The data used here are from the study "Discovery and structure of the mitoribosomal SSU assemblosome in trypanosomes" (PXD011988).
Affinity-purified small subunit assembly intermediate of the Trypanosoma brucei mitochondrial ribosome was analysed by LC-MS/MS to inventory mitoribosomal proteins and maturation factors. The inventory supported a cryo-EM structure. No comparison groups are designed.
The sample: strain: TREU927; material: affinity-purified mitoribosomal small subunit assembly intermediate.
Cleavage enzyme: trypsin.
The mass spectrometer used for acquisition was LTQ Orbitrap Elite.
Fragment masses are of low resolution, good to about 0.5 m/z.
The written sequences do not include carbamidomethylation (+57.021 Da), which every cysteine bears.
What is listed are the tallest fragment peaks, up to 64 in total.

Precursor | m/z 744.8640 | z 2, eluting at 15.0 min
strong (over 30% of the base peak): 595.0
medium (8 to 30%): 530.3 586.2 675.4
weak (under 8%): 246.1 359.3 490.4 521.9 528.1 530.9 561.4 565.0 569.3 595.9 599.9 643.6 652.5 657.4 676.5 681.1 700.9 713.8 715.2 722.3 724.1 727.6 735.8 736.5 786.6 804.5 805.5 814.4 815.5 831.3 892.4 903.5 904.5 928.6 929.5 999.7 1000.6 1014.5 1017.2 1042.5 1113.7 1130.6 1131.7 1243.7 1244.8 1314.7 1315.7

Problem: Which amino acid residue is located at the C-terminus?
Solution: The residue is arginine (R).

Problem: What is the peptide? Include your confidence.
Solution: AGGDERVENAMIAR
Conf.: 99%

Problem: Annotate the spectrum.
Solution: 490.4: y4; 530.3: y9 2+; 561.4: y5; 586.2: b6; 595.0: y10 2+; 652.5: y11 2+; 675.4: y6; 676.5: y6 isotope; 735.8: prec-H2O 2+; 804.5: y7; 805.5: y7 isotope; 814.4: b8; 815.5: b8 isotope; 903.5: y8; 904.5: y8 isotope; 1130.6: b11; 1131.7: b11 isotope; 1243.7: b12; 1244.8: b12 isotope; 1314.7: b13; 1315.7: b13 isotope